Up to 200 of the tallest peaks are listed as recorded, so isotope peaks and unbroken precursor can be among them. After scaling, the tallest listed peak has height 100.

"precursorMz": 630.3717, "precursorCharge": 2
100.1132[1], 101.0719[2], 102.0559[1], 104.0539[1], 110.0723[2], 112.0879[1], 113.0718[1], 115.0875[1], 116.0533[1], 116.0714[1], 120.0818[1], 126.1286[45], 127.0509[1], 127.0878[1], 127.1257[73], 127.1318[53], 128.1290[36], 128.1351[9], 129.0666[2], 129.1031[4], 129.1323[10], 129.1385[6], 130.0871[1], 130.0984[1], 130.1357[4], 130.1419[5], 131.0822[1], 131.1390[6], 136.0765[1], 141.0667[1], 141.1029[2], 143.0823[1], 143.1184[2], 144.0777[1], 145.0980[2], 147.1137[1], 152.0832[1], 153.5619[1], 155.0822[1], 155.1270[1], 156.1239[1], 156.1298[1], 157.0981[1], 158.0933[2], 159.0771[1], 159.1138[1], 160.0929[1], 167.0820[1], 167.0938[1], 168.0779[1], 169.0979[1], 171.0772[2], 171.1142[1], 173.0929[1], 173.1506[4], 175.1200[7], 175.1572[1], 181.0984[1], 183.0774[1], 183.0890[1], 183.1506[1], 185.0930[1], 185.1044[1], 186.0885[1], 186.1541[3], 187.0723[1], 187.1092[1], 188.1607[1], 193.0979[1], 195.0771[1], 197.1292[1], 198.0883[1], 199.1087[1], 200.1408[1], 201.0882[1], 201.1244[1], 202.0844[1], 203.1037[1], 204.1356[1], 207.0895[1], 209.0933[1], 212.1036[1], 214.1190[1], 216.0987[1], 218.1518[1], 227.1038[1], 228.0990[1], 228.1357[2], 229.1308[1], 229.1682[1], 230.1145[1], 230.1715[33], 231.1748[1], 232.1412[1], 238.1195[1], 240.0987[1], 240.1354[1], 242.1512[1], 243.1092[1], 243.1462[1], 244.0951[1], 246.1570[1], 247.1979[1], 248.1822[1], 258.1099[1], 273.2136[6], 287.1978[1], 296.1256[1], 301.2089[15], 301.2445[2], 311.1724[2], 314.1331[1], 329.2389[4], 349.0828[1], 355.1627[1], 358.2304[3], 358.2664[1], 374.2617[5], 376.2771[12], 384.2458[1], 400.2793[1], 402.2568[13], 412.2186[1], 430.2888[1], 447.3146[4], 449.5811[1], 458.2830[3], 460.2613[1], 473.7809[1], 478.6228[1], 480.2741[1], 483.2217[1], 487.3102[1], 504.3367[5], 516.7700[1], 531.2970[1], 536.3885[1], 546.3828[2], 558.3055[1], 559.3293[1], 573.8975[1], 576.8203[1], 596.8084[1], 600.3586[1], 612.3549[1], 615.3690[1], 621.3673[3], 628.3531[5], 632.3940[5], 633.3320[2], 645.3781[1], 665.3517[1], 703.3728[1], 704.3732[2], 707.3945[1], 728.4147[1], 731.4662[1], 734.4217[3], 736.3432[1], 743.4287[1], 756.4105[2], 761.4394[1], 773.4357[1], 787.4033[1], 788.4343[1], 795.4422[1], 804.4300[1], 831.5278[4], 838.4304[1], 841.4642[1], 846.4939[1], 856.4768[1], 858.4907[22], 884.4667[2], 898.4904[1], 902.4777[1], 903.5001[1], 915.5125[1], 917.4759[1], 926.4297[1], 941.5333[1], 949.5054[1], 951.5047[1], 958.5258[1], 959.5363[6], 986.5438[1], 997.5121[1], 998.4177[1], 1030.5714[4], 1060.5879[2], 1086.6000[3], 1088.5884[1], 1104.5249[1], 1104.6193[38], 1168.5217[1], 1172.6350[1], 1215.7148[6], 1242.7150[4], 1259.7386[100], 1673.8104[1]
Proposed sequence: [+229.1629]-ATPEQQK[+229.1629] 99%
Molecular formula: C49[13C]8H96N12[15N]2O17
Precursor mass error: +0.1 ppm
Matched intensity: 70%
Backbone bonds with an ion: 6 of 6
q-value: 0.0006
Species: Cupriavidus necator
Residues the ladder does not order: none
Marked peaks:
- y1+, 376.2771
- y2+, 504.3367
- y3+, 632.3940
- y4+, 761.4394
- y5+, 858.4907
- y6+, 959.5363
- y6++, 480.2741
- b1+, 301.2089
- b2+, 402.2568
- b4+, 628.3531
- b5+, 756.4105
- b6+, 884.4667
- y1-H2O+, 358.2664
- y2-NH3+, 487.3102
- y3-NH3+, 615.3690
- y4-H2O+, 743.4287
- y5-NH3+, 841.4642
- y6-H2O+, 941.5333
- b2-H2O+, 384.2458
- a1+, 273.2136
- a2+, 374.2617
- a4+, 600.3586
- a5+, 728.4147
- a6+, 856.4768
- parent-H2O++, 621.3673
- parent+, 1259.7386
- int. PEQ, 355.1627
- int. PEQQ, 483.2217
- immonium Q, 101.0719
- immonium E, 102.0559
- intact tag, 230.1715
- reporter, 126.1286
- reporter, 127.1257
- reporter, 127.1318
- reporter, 128.1290
- reporter, 128.1351
- reporter, 129.1323
- reporter, 129.1385
- reporter, 130.1357
- reporter, 130.1419
- reporter, 131.1390
- intact tag isotope, 231.1748

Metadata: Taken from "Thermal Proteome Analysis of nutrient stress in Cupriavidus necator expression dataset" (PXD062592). Biological source: Cupriavidus necator H16. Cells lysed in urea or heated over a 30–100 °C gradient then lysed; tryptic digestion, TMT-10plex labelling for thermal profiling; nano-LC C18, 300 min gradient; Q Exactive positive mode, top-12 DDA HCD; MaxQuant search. Experimental condition: strain: H16; material: cells. For digestion, trypsin was used. The instrument in this experiment was Q Exactive. Fragment m/z values are singly charged equivalents where a charge could be assigned, and as recorded otherwise.